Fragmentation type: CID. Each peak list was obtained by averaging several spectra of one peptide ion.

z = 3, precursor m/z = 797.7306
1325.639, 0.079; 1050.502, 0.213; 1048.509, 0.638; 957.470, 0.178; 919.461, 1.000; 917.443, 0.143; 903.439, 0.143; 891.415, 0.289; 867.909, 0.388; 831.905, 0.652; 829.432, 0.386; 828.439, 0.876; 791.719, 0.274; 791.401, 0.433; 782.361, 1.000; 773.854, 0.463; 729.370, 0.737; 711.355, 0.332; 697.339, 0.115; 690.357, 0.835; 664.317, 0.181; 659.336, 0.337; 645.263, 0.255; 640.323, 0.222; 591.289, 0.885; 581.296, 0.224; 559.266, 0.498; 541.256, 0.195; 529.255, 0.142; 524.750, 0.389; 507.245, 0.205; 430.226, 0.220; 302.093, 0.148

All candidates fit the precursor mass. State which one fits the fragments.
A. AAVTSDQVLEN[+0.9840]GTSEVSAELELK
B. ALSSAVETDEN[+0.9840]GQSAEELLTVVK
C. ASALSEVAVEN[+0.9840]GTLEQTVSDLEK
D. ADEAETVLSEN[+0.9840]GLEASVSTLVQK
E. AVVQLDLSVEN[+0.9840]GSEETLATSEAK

Choice C (ASALSEVAVEN[+0.9840]GTLEQTVSDLEK). The number of matched b and y ions is 1 for A, 1 for B, 14 for C, 0 for D and 0 for E.

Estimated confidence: near certain
Marked peaks:
| m/z | ion |
|---|---|
| 302.093 | internal EN[+0.9840]G |
| 430.226 | b5 |
| 524.750 | y9^2 |
| 541.256 | b6-H2O |
| 559.266 | b6 |
| 581.296 | y10^2 |
| 591.289 | y5 |
| 640.323 | b7-H2O |
| 690.357 | y6 |
| 711.355 | b8-H2O |
| 729.370 | b8 |
| 773.854 | y14-NH3^2 |
| 782.361 | y14^2 |
| 791.401 | y7 |
| 791.719 | p-H2O^3 |
| 828.439 | b9 |
| 829.432 | b9 iso1 |
| 831.905 | y15^2 |
| 919.461 | y8 |
| 957.470 | b10 |
| 1048.509 | y9 |
| 1325.639 | b14-H2O |